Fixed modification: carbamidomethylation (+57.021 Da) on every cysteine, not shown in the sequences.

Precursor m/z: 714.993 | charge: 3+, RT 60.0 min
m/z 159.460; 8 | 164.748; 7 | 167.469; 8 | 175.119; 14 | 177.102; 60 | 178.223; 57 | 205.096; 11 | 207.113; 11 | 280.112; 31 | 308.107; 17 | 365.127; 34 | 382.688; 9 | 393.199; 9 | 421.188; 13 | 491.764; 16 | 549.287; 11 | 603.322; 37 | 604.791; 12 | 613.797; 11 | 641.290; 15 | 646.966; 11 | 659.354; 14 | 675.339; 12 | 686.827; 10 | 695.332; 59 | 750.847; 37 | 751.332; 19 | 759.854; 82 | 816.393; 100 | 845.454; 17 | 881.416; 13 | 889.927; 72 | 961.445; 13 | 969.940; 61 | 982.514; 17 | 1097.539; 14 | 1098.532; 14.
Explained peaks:
ion	m/z
y1	175.119
a2	177.102
b2	205.096
internal-FC-28	280.112
internal-FC	308.107
b3	365.127
internal-CFL	421.188
y8^2	491.764
y6	603.322
y10-18^2	604.791
y10^2	613.797
y15^3	646.966
y11-17^2	686.827
y11^2	695.332
y12-18^2	750.847
y12-17^2	751.332
y12^2	759.854
y13^2	816.393
y7	845.454
y14-17^2	881.416
y14^2	889.927
y15^2	969.940
y8	982.514
y9	1097.539
Top candidate: GFCFLEYEDHK(+114.04)SAAQAR (very strong)
Mods: a diglycine remnant of ubiquitin on K11
Formula: C93H135N27O30S
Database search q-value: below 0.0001
Protein: Heterogeneous nuclear ribonucleoprotein R (HNRNPR, O43390)
Observed mass: 2141.957 Da

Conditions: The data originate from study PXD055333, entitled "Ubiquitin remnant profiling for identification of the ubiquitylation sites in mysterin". Origin (species): Homo sapiens. The sample: strain: HEK293T; material: cells; genotype: mysterin RING finger mutant (H4014N) overexpression; extract: K-ε-GG ubiquitin remnant peptide enrichment. Peptides were generated by digestion with trypsin. The peptide ions were fragmented by HCD; the mass spectrometer was Orbitrap Fusion Lumos.